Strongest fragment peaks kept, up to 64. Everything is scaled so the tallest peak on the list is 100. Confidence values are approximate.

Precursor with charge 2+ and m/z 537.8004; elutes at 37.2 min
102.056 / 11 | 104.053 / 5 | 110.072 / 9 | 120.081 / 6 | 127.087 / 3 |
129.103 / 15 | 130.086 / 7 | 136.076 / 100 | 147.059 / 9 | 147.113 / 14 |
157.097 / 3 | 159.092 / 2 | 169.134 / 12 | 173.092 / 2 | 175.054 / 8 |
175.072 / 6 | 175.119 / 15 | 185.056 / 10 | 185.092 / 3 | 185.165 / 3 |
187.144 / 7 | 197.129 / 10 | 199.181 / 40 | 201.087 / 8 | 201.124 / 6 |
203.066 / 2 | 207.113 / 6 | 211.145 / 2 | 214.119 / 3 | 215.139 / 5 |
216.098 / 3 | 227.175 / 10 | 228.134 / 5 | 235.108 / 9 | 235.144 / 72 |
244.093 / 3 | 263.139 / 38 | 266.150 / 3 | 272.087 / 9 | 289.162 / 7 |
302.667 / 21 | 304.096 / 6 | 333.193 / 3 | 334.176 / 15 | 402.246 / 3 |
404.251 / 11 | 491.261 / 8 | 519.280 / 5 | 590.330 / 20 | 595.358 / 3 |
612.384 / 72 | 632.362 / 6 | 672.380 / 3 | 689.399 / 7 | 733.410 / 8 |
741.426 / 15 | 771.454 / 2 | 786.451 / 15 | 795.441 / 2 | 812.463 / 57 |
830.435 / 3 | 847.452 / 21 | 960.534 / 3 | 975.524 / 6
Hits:
  VYAEPLINR (prob. 0.99)
PTMs: none
Formula: C49H79N13O14
Mass error: -0.6 ppm
Matched intensity: 62%
Residues the ladder does not order: P5-L6
Explained peaks: E immonium at 102.056, Y immonium at 136.076, int AE-CO at 173.092, y(1) at 175.119, int LI-CO at 199.181, int AE at 201.087, int YA-CO at 207.113, int PL at 211.145, int LI at 227.175, int IN at 228.134, int YA at 235.108, a(2) at 235.144, b(2) at 263.139, y(2) at 289.162, b(3) at 334.176, y(3) at 402.246, y(5)-NH3 at 595.358, y(5) at 612.384, y(6) at 741.426, y(7)-NH3 at 795.441, y(7) at 812.463, y(8) at 975.524

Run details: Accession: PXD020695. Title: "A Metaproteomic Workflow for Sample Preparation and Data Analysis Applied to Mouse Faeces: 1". Methodological study of metaproteomics on mouse faeces, assessing sample preparation (with or without low speed centrifugation to remove debris) and data analysis strategies such as metagenome-derived versus single-organism databases and one- versus two-step searches. Metaproteome results are compared with metagenome taxonomy and function. Conditions of this sample: organism: mouse gut metagenome; material: faeces. Proteins were subjected to digestion with trypsin. These are HCD spectra acquired on Q Exactive HF.